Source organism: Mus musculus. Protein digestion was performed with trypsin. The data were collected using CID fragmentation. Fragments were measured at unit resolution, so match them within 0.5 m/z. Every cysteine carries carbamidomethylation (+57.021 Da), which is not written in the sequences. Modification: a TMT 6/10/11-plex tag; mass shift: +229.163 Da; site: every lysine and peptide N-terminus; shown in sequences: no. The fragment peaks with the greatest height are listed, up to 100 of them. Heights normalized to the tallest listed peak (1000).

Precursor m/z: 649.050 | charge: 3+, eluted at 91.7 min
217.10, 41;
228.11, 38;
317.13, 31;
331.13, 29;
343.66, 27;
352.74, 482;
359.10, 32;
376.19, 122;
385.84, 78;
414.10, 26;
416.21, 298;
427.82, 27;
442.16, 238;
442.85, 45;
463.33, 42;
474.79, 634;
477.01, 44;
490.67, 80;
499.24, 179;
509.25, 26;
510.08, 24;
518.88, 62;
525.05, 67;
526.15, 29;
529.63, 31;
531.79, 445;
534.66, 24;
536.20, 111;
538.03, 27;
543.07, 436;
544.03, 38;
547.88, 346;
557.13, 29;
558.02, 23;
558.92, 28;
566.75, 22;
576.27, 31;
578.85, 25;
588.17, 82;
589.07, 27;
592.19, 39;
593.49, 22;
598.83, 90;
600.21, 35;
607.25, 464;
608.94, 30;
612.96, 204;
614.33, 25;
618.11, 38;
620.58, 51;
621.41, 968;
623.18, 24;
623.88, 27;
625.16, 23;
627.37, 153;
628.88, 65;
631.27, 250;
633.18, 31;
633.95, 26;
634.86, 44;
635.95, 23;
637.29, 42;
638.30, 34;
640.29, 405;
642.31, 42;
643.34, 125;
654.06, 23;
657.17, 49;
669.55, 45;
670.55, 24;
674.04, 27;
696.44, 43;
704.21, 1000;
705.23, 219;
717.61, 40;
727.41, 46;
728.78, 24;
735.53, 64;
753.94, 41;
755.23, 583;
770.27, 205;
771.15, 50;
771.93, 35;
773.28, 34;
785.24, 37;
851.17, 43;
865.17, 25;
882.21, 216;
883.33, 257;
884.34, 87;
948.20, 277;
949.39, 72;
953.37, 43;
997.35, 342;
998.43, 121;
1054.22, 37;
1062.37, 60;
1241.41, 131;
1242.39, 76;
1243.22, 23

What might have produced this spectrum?
IGSIGIINPFPACK - confident

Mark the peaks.
- y(1), 376.19
- y(2), 536.20
- y(3), 607.25
- y(4), 704.21
- y(4)^2, 352.74
- y(5), 851.17
- y(6), 948.20
- y(6)^2, 474.79
- y(7), 1062.37
- y(7)^2, 531.79
- y(8)^2, 588.17
- y(12)^2, 773.28
- b(4), 600.21
- b(5), 657.17
- b(6), 770.27
- b(7), 883.33
- b(7)^2, 442.16
- b(8), 997.35
- b(8)^2, 499.24
- b(9)^2, 547.88
- b(10), 1241.41
- b(10)^2, 621.41
- b(6) M+1, 771.15
- b(7) M+1, 884.34
- y(6) M+1, 949.39
- b(8) M+1, 998.43
- b(10) M+1, 1242.39

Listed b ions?
b4, b5, b6, b7, b8, b9 and b10.